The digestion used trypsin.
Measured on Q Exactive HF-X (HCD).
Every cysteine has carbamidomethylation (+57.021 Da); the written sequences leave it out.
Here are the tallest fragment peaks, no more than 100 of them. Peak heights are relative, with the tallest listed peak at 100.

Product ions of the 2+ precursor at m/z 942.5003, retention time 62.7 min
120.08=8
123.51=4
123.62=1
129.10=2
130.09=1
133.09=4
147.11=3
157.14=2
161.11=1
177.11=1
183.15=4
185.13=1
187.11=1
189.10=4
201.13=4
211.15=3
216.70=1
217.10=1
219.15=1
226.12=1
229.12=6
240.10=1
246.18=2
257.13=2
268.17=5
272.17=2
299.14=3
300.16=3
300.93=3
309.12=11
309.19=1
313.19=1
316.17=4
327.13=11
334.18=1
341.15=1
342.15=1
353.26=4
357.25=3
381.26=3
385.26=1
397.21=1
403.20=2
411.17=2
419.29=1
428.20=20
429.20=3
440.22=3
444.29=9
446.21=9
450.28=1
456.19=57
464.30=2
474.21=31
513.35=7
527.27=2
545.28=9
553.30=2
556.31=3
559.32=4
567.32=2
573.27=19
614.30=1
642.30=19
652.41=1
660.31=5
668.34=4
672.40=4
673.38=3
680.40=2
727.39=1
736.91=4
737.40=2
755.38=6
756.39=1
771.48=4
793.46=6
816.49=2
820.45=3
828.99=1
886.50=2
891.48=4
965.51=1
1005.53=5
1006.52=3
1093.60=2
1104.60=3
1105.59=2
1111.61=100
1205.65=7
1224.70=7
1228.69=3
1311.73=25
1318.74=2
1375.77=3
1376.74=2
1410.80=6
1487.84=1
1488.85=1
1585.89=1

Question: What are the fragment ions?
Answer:
147.11,y1
357.25,y3
444.29,y4
559.32,y5
672.40,y6
771.48,y7
886.50,y8
1111.61,y10
556.31,y10(2+)
1224.70,y11
1311.73,y12
1410.80,y13
240.10,b3
327.13,b4
474.21,b5
573.27,b6
660.31,b7
129.10,y1-H2O
130.09,y1-NH3
1093.60,y10-H2O
309.12,b4-H2O
456.19,b5-H2O
642.30,b7-H2O
755.38,b8-H2O
299.14,a4
446.21,a5
545.28,a6
183.15,int(IP-CO)
187.11,int(VS)
201.13,int(SI)
211.15,int(IP)
226.12,int(PQ)
316.17,int(SFV-H2O)
334.18,int(SFV)
341.15,int(PQD)
440.22,int(PQDV)
553.30,int(PQDVI)
668.34,int(PQDVID)
120.08,imm(F)

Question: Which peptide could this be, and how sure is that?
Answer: (pyro)-QGASFVSIPQDVIDSPIK
Match confidence: 99%
Likely also present: DLAPLGITVNAFCPGIVK (2+), giving b2 229.12, y2 246.18, b3 300.16, b4 397.21, y5 513.35, b6 567.32, y6 673.38, b7 680.40, y7 820.45, y9 1005.53, y10 1104.60, y11 1205.65, y12 1318.74, y13 1375.77, y14 1488.85, y15 1585.89